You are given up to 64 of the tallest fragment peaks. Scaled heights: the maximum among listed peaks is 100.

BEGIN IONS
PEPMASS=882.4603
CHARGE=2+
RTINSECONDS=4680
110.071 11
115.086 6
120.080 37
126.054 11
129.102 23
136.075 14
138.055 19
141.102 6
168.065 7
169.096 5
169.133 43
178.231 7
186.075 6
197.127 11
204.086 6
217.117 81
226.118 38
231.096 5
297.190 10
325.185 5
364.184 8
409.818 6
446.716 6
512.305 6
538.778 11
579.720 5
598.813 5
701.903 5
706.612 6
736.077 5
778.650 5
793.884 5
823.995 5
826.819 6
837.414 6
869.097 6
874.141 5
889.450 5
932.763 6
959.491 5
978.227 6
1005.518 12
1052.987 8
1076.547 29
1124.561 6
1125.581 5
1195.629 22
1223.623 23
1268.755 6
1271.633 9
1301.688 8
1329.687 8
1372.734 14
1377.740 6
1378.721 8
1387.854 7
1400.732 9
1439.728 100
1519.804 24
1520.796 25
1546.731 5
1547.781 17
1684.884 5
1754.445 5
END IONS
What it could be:
  GAPVPAFEGRSFLAFPT [fairly confident]
Mods: none | Theoretical neutral mass: 1762.9043 Da | Explained intensity: 56% | Bonds covered: 7 of 16 | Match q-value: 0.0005 | Source protein: Agrin (AGRN, O00468) | Protein positions: 1371-1387 | Neutral mass: 1762.906 Da | Order taken from the database: G1-P3, P5-A6, E8-L13, P16-T17
Peak annotations: {"y2": 217.12, "y3": 364.18, "y10": 1124.56, "y11": 1271.63, "y13": 1439.73, "b3": 226.12, "b4": 325.19, "b13": 1329.69, "b14": 1400.73, "b15": 1547.78, "y14-H2O": 1520.80, "a4": 297.19, "a13": 1301.69, "a14": 1372.73, "a15": 1519.80, "internal AP-CO": 141.10, "internal AP": 169.10, "internal PV-CO": 169.13, "internal PV": 197.13, "imm. F": 120.08}

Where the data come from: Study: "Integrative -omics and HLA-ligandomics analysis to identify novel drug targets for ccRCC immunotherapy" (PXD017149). Sample: Homo sapiens. Experimental condition: material: tumor tissue; clinical group: clear cell renal cell carcinoma; extract: HLA class II peptides (Tü39 and L243 immunoprecipitation). Enzyme: none (no digestion step). For these measurements the instrument was LTQ Orbitrap and fragmentation was done by HCD.